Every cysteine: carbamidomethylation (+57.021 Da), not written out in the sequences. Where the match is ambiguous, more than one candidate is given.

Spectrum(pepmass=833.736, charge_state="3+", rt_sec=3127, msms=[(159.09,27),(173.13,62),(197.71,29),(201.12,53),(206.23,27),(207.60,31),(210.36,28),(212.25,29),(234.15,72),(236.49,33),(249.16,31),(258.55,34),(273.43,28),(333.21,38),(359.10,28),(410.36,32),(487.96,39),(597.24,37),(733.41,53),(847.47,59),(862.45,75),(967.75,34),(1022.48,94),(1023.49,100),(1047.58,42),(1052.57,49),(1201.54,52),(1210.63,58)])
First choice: LSLSGVNDSNVDYLCESLEAVSK [very likely]
Elemental formula: C105H171N27O41S; Monoisotopic mass: 2498.1846 Da; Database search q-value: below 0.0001; Protein: Aspartate aminotransferase, mitochondrial (AAT1, Q01802); Protein positions: 424-446; Observed mass: 2498.186 Da; Stretches of unproven order: L1-S2, L3-L14, S17-A20, S22-K23
Fragment assignments: 234.15 [y2+], 333.21 [y3+], 733.41 [y7+], 862.45 [y8+], 1022.48 [y9+], 201.12 [b2+], 173.13 [a2+], 1023.49 [y9+ iso1]

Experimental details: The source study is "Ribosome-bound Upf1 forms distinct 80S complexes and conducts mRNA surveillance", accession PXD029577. This sample is of Saccharomyces cerevisiae origin. The study asks when and how the nonsense-mediated mRNA decay factors Upf1, Upf2 and Upf3 associate with ribosomes in yeast. FLAG-tagged wild-type and mutant Upf proteins were immunopurified with their bound ribosomes, and the input and immunopurified ribosome fractions were analysed by mass spectrometry. Biological triplicates of each strain were measured in technical triplicate. RNase I-digested lysates; anti-FLAG immunopurification of ribosomes; sucrose cushion pelleting; short SDS-PAGE, in-gel trypsin digestion; nanoLC C18 reversed-phase, 60 min gradient; data-dependent HCD MS/MS on Orbitrap Fusion Lumos or Q Exactive. Conditions of this sample: method: Orbitrap Fusion Lumos, C-terminal FLAG tag dataset. Cleavage enzyme: trypsin.